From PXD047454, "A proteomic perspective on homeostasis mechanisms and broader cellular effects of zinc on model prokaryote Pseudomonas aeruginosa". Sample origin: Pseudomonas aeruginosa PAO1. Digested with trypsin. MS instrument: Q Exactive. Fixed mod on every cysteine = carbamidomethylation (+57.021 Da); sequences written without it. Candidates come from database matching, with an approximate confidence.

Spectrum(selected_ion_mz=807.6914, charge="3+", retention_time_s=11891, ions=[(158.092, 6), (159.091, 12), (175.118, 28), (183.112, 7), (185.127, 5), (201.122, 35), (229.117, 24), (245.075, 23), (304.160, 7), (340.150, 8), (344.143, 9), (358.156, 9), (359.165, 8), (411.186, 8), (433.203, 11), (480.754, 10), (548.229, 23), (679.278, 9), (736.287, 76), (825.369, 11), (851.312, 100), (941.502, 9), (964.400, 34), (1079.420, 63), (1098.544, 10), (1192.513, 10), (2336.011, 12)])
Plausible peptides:
- EDLAEQSIDDLLDIDGMDEER (almost certain)
Modified residues: none
Molecular formula: C98H157N25O44S
Backbone bonds with an ion: 12 of 20
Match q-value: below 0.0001
Protein match: Transcription termination/antitermination protein NusA (nusA, Q9HV54)
Position in protein: 459-479
Precursor neutral mass: 2420.052 Da
Matched peaks: 158.092 = y1-17; 175.118 = y1; 183.112 = int. SI-18; 185.127 = int. LA; 201.122 = int. SI; 229.117 = int. DL; 245.075 = b2; 304.160 = y2; 340.150 = b3-18; 344.143 = int. IDD; 358.156 = b3; 411.186 = b4-18; 433.203 = y3; 548.229 = y4; 679.278 = y5; 736.287 = y6; 851.312 = y7; 964.400 = y8; 1079.420 = y9; 1192.513 = y10